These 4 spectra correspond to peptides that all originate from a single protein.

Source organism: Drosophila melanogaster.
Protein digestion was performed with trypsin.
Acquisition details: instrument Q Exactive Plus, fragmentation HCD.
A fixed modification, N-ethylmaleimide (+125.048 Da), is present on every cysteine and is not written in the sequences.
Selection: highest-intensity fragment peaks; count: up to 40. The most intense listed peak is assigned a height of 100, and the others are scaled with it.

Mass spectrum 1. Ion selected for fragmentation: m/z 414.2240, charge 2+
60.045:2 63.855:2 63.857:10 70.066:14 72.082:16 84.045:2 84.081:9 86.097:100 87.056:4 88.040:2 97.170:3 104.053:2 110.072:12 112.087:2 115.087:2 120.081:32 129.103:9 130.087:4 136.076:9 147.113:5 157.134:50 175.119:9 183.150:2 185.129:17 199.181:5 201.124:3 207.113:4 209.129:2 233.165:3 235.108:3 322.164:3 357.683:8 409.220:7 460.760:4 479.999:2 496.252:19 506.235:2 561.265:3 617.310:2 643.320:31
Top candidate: ALFSYAR
Est. probability: 0.90
Matched peaks: 175.119 -> y1 +R, 409.220 -> y3 +YA, 496.252 -> y4 +S, 643.320 -> y5 +F, 322.164 -> y5 2+, 185.129 -> b2 +AL, 157.134 -> a2, 207.113 -> int. FS-CO, 235.108 -> int. FS, 60.045 -> Imm-S, 86.097 -> Imm-L/I, 112.087 -> Imm-R-NH3, 120.081 -> Imm-F, 136.076 -> Imm-Y

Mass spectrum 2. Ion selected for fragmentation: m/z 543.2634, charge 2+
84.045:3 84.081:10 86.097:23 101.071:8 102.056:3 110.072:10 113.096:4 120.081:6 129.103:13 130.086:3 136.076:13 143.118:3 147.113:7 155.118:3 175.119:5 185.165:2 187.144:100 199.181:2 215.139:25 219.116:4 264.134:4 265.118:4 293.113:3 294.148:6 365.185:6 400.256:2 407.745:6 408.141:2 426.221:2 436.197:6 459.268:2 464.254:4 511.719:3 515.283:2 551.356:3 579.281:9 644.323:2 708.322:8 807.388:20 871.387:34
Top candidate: TIYEDVAM[+15.9949]K
Est. probability: 0.99
Matched peaks: 147.113 -> y1 +K, 294.148 -> y2 +M[+15.9949], 365.185 -> y3 +A, 464.254 -> y4 +V, 579.281 -> y5 +D, 708.322 -> y6 +E, 871.387 -> y7 +Y, 436.197 -> y7 2+, 215.139 -> b2 +TI, 129.103 -> y1-H2O, 130.086 -> y1-NH3, 400.256 -> y4-CH4SO, 515.283 -> y5-CH4SO, 644.323 -> y6-CH4SO, 807.388 -> y7-CH4SO, 187.144 -> a2, 265.118 -> int. YE-CO, 293.113 -> int. YE, 408.141 -> int. YED, 84.045 -> Imm-E-H2O, 84.081 -> Imm-K-NH3, 86.097 -> Imm-L/I, 102.056 -> Imm-E, 136.076 -> Imm-Y

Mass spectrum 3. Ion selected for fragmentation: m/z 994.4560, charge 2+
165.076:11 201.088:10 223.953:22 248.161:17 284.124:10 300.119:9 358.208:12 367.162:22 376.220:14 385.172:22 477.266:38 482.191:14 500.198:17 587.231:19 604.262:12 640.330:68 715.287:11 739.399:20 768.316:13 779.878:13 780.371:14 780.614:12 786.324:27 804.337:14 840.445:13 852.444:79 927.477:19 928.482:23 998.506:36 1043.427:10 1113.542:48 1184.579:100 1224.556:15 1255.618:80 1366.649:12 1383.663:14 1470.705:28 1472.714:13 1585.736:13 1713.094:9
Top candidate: EATTDSQAADASTVYTQTK
Est. probability: 0.99
Matched peaks: 248.161 -> y2 +TK, 376.220 -> y3 +Q, 477.266 -> y4 +T, 640.330 -> y5 +Y, 739.399 -> y6 +V, 840.445 -> y7 +T, 927.477 -> y8 +S, 998.506 -> y9 +A, 1113.542 -> y10 +D, 1184.579 -> y11 +A, 1255.618 -> y12 +A, 1383.663 -> y13 +Q, 1470.705 -> y14 +S, 1585.736 -> y15 +D, 201.088 -> b2 +EA, 804.337 -> b8, 358.208 -> y3-H2O, 1366.649 -> y13-NH3, 284.124 -> b3-H2O, 385.172 -> b4-H2O, 500.198 -> b5-H2O, 587.231 -> b6-H2O, 715.287 -> b7-H2O, 786.324 -> b8-H2O, 1043.427 -> b11-H2O

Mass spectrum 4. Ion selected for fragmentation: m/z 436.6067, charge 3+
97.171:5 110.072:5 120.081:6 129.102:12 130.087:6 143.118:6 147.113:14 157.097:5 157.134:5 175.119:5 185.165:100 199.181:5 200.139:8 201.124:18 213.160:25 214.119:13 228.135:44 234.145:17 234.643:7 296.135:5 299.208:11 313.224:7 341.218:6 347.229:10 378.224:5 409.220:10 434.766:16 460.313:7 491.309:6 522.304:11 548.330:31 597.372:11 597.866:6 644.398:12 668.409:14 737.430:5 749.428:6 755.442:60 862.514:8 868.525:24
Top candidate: IVGGLLSAHLLSK
Est. probability: 0.99
Matched peaks: 147.113 -> y1 +K, 234.145 -> y2 +S, 347.229 -> y3 +L, 460.313 -> y4 +L, 597.372 -> y5 +H, 668.409 -> y6 +A, 755.442 -> y7 +S, 378.224 -> y7 2+, 868.525 -> y8 +L, 434.766 -> y8 2+, 491.309 -> y9 2+ +L, 548.330 -> y11 2+ +GG, 597.866 -> y12 2+ +V, 213.160 -> b2 +IV, 129.102 -> y1-H2O, 130.087 -> y1-NH3, 737.430 -> y7-H2O, 185.165 -> a2, 157.097 -> int. VG, 201.124 -> int. LS, 214.119 -> int. VGG, 228.135 -> int. GGL, 296.135 -> int. SAH, 341.218 -> int. GGLL, 409.220 -> int. LSAH, 110.072 -> Imm-H

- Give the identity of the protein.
  alpha-1,2-Mannosidase (Edem1, M9PG98).

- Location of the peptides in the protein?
  IVGGLLSAHLLSK (128-140), TIYEDVAMK (218-226), ALFSYAR (820-826), EATTDSQAADASTVYTQTK (856-874).

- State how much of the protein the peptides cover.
  Of 1004 residues, they cover 48 (5%).